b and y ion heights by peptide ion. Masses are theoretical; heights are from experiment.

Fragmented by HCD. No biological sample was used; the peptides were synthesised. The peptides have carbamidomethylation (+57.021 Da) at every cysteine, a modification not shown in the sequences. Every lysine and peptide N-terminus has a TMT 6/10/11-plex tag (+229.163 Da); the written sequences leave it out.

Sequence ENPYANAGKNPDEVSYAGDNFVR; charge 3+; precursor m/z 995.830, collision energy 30
175.119: 40.0% <y1>, 359.213: 60.0% <b1>, 473.256: 70.0% <b2>, 535.299: 100.0% <y4>, 702.388: 30.0% <b9^2>, 707.347: 10.0% <y6>
733.372: 20.0% <b4>, 759.409: 60.0% <b10^2>, 778.384: 10.0% <y7>, 804.409: 20.0% <b5>, 865.449: 60.0% <b12^2>, 918.452: 20.0% <b6>
929.970: 30.0% <b13^2>, 941.448: 10.0% <y8>, 979.505: 20.0% <b14^2>, 989.489: 10.0% <b7>, 1023.021: 10.0% <b15^2>, 1028.480: 30.0% <y9>
1091.540: 10.0% <y18^2>, 1127.058: 10.0% <y19^2>, 1127.548: 30.0% <y10>, 1226.095: 20.0% <b19^2>, 1256.591: 50.0% <y11>, 1257.117: 20.0% <y21^2>
1468.670: 50.0% <y13>, 1582.713: 10.0% <y14>

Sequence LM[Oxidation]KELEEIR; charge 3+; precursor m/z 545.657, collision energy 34
175.119: 28.0% <y1>, 288.203: 100.0% <y2>, 343.254: 6.0% <b1>, 417.246: 6.0% <y3>, 424.277: 2.0% <b3^2>, 488.799: 7.0% <b4^2>
573.340: 3.0% <y7^2>, 609.862: 10.0% <b6^2>, 646.858: 2.0% <y8^2>, 659.372: 2.0% <y5>, 674.383: 30.0% <b7^2>, 730.925: 3.0% <b8^2>

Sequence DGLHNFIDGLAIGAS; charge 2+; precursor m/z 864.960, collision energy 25
177.087: 1.0% <y2>, 234.108: 1.0% <y3>, 345.197: 1.0% <b1>, 347.193: 5.0% <y4>, 418.230: 4.0% <y5>, 513.782: 5.0% <b7^2>
515.303: 2.0% <b3>, 571.296: 8.0% <b8^2>, 588.335: 1.0% <y7>, 599.806: 22.0% <b9^2>, 652.362: 3.0% <b4>, 656.348: 41.0% <b10^2>
691.867: 100.0% <b11^2>, 692.865: 23.0% <y14^2>, 748.409: 19.0% <b12^2>, 766.405: 2.0% <b5>, 776.920: 21.0% <b13^2>, 812.438: 11.0% <b14^2>
913.473: 2.0% <b6>, 1026.557: 3.0% <b7>, 1141.584: 4.0% <b8>, 1311.689: 3.0% <b10>, 1382.727: 2.0% <b11>

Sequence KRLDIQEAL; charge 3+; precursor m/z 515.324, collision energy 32
132.102: 28.3% <y1>, 203.139: 15.2% <y2>, 332.182: 1.0% <y3>, 372.268: 1.0% <b2^2>, 486.324: 29.3% <b4^2>, 542.866: 7.1% <b5^2>
606.895: 32.3% <b6^2>, 671.416: 100.0% <b7^2>, 706.935: 51.5% <b8^2>

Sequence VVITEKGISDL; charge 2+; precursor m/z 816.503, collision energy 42
132.102: 1.0% <y1>, 329.239: 100.0% <b1>, 428.307: 78.0% <b2>, 541.391: 34.0% <b3>, 564.873: 11.0% <b6^2>, 593.384: 21.0% <b7^2>
642.439: 17.0% <b4>, 649.926: 8.0% <b8^2>, 693.442: 3.0% <b9^2>, 750.956: 17.0% <b10^2>, 771.481: 15.0% <b5>, 861.524: 12.0% <y6>
990.567: 5.0% <y7>, 1091.615: 13.0% <y8>, 1204.699: 6.0% <y9>, 1303.767: 7.0% <y10>

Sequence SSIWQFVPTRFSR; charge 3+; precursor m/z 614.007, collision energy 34
517.318: 100.0% <b3>, 703.398: 50.0% <b4>, 763.421: 50.0% <y6>, 831.456: 50.0% <b5>

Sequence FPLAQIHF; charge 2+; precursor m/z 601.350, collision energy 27
303.145: 100.0% <y2>, 377.239: 20.0% <b1>, 416.229: 14.0% <y3>, 474.291: 2.0% <b2>, 518.811: 88.0% <b7^2>, 587.375: 8.0% <b3>
615.325: 2.0% <y5>, 658.413: 14.0% <b4>, 786.471: 62.0% <b5>, 825.462: 10.0% <y7>, 899.555: 90.0% <b6>

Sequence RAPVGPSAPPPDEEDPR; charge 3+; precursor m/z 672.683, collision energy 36
175.119: 8.0% <y1>, 272.172: 100.0% <y2>, 355.729: 2.0% <b5^2>, 386.271: 2.0% <b1>, 404.256: 2.0% <b6^2>, 447.772: 9.0% <b7^2>
457.308: 1.0% <b2>, 477.712: 1.0% <y8^2>, 483.290: 15.0% <b8^2>, 526.238: 2.0% <y9^2>, 531.817: 13.0% <b9^2>, 580.343: 3.0% <b10^2>
645.284: 2.0% <y5>, 653.430: 2.0% <b4>, 686.383: 8.0% <b12^2>, 710.451: 2.0% <b5>, 750.904: 2.0% <b13^2>, 815.425: 2.0% <b14^2>
857.364: 4.0% <y7>, 872.939: 31.0% <b15^2>, 894.536: 4.0% <b7>, 954.416: 7.0% <y8>, 965.573: 18.0% <b8>, 1051.469: 6.0% <y9>
1062.626: 2.0% <b9>